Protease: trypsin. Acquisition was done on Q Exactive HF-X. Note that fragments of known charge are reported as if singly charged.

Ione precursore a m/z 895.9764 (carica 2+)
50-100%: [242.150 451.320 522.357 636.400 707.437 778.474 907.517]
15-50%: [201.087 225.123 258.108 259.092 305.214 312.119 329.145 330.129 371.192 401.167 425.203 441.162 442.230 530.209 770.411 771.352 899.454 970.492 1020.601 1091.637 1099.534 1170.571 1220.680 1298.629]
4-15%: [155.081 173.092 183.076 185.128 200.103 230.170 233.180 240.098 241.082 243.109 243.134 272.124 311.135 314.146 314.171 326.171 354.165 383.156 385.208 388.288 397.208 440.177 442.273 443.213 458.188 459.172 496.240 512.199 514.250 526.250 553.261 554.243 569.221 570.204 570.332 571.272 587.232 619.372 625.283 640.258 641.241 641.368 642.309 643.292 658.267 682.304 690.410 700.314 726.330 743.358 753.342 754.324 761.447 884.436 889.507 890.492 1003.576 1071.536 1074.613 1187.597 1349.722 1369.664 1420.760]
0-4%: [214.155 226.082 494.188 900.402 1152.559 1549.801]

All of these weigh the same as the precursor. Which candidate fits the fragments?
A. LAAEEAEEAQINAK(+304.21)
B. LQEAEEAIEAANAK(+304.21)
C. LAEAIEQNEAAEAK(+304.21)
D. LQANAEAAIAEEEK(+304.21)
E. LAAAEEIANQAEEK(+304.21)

Answer: B, LQEAEEAIEAANAK(+304.21). b and y ions with a match: 6 for A, 19 for B, 5 for C, 3 for D and 2 for E.

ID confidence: high, 99%
Interpreted peaks: 173.092 internal-EA-CO, 183.076 internal-EA-H2O, 185.128 internal-AI, 201.087 internal-EA, 214.155 a2, 225.123 b2-NH3, 240.098 internal-QE-H2O, 241.082 internal-EE-H2O, 242.150 b2, 243.134 internal-IE, 258.108 internal-QE, 259.092 internal-EE, 272.124 internal-EAA, 305.214 tag ion, 311.135 internal-QEA-H2O, 312.119 internal-EAE-H2O, 314.171 internal-EAI, 329.145 internal-QEA, 330.129 internal-EAE, 354.165 b3-NH3, 371.192 b3, 385.208 internal-AIEA, 401.167 internal-AEEA, 425.203 b4-NH3, 442.230 b4, 443.213 internal-EEAI, 451.320 y1, 458.188 internal-QEAE, 459.172 internal-EAEE, 522.357 y2, 553.261 b5-H2O, 554.243 b5-NH3, 571.272 b5, 619.372 y3-NH3, 636.400 y3, 682.304 b6-H2O, 690.410 y4-NH3, 700.314 b6, 707.437 y4, 743.358 a7, 753.342 b7-H2O, 754.324 b7-NH3, 761.447 y5-NH3, 771.352 b7, 778.474 y5, 884.436 b8, 889.507 y6-H2O, 890.492 y6-NH3, 907.517 y6, 1003.576 y7-NH3, 1020.601 y7, 1074.613 y8-NH3, 1091.637 y8, 1220.680 y9, 1349.722 y10, 1420.760 y11, 1549.801 y12